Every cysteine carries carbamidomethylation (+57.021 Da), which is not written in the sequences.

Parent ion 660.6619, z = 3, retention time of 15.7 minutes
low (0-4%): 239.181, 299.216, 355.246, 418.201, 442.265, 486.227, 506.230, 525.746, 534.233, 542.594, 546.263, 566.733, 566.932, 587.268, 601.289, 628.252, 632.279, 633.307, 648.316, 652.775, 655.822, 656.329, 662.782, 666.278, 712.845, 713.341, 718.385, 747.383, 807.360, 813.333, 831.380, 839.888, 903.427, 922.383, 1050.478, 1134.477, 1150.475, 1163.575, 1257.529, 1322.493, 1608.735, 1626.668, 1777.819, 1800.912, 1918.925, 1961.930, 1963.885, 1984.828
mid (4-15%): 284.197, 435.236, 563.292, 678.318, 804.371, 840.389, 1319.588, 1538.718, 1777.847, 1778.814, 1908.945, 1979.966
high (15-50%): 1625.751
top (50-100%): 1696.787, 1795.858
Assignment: ALVASNNFLKDEDQPYR - 99%
Modified residues: none
Molecular formula: C87H134N24O29
Species: Akkermansia muciniphila
Stretches of unproven order: P15-R17
Annotation: y14 1696.787, y15 1795.858, y13 1625.751, y4 563.292, y12 1538.718, y15-H2O 1777.847, y3 435.236, precursor 1979.966, b3 284.197, y14-NH3^2 840.389, y5 678.318, y15-NH3 1778.814, y16 1908.945, y13-H2O^2 804.371, y8 1050.478, y7 922.383, y9 1163.575, y13-NH3 1608.735, y14-H2O^2 839.888, y6 807.360, y4-NH3 546.263, y8^2 525.746, y11^2 712.845, y10^2 isotope 656.329, y10^2 655.822, b5 442.265

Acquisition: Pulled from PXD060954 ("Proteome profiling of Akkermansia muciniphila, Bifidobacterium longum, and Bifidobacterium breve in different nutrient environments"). In terms of species, the sample is from Akkermansia muciniphila ATCC BAA-835. The sample: strain: ATCC BAA-835; treatment: monoculture; medium: BHI base medium; material: cell pellet; time: 24 h. Enzymatic digestion was performed using trypsin. Acquisition was done on timsTOF Pro.